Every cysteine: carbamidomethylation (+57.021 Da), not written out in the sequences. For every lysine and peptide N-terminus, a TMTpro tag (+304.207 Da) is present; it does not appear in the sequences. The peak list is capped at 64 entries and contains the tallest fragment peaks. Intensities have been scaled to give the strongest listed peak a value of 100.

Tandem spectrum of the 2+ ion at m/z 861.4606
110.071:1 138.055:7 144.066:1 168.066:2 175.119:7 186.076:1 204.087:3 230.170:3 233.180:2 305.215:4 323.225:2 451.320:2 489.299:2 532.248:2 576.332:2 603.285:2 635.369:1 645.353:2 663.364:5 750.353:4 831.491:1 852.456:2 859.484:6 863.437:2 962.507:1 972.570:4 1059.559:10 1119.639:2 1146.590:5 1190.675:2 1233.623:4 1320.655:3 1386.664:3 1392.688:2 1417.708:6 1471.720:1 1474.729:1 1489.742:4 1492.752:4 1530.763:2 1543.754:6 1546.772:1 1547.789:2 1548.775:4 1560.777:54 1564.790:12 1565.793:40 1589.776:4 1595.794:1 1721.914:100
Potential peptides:
1. PSSSPVIFAGGQDR [very strong]
Elemental formula: C69[13C]7H121N19[15N]2O24
Precursor error: -0.1 ppm
Bonds covered: 10 of 13
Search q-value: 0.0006
Source protein: Poly(rC) binding protein 2 (Pcbp2, A0A8I6AP00)
Organism: Rattus norvegicus
Observed mass: 1720.907 Da
Order not fixed by the main ion series: G10-D13
Peak identities: 175.119 y1, 532.248 y5, 603.285 y6, 750.353 y7, 863.437 y8, 962.507 y9, 1059.559 y10, 1146.590 y11, 1233.623 y12, 1320.655 y13, 489.299 b2, 576.332 b3, 663.364 b4, 859.484 b6, 972.570 b7, 1119.639 b8, 1190.675 b9, 645.353 b4-H2O, 1530.763 b13-NH3, 635.369 a4, 831.491 a6, 852.456 precursor-H2O(2+), 1721.914 precursor, 305.215 intact tag

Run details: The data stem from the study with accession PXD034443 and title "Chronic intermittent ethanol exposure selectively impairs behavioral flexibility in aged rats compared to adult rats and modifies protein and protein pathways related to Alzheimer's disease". This sample is of Rattus norvegicus origin. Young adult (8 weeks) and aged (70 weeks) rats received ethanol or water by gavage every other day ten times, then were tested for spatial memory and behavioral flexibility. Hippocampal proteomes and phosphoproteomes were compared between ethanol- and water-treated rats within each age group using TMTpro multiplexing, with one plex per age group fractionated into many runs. Sample conditions: material: hippocampus; time: young adult (8 weeks old at start); tmt mix: ethanol gavage and water gavage rats; fraction: 3. Digestion enzyme: trypsin. Acquisition instrument: Q Exactive HF.